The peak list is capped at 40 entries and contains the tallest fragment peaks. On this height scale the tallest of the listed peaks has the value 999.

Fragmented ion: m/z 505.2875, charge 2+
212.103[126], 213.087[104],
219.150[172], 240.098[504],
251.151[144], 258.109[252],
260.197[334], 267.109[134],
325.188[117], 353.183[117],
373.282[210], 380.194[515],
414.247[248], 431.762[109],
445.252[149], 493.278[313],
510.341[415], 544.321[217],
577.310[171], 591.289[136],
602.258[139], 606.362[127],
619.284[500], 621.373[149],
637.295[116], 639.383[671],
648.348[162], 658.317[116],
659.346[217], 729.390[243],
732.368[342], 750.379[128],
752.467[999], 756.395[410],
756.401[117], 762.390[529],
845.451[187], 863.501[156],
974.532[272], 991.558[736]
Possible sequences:
#1 EQIEHILK: 0.99
Chemical formula: C45H76N12O14 | Intensity explained: 58% | Backbone bonds with an ion: 5 of 7 | Observed mass: 1008.560 Da | Specificity: one end was not made by the enzyme | Order not fixed by the main ion series: E1-Q2, L7-K8
Peak assignments: 240.098: b2-H2O, 251.151: internal HI, 258.109: b2, 260.197: y2, 267.109: internal EH, 353.183: b3-H2O, 373.282: y3, 380.194: internal IEH, 431.762: y7-H2O 2+, 493.278: internal IEHI, 510.341: y4, 619.284: b5-H2O, 621.373: y5-H2O, 637.295: b5, 639.383: y5, 732.368: b6-H2O, 750.379: b6, 752.467: y6, 845.451: b7-H2O, 863.501: y7-NH3

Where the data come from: Sample from Saccharomyces cerevisiae. Experimental condition: material: affinity pull-down eluate. The digestion used trypsin. Recorded on Orbitrap Fusion Lumos. Peaks come from MaxQuant's processed lists, in which most multiply charged fragments are given as 1+.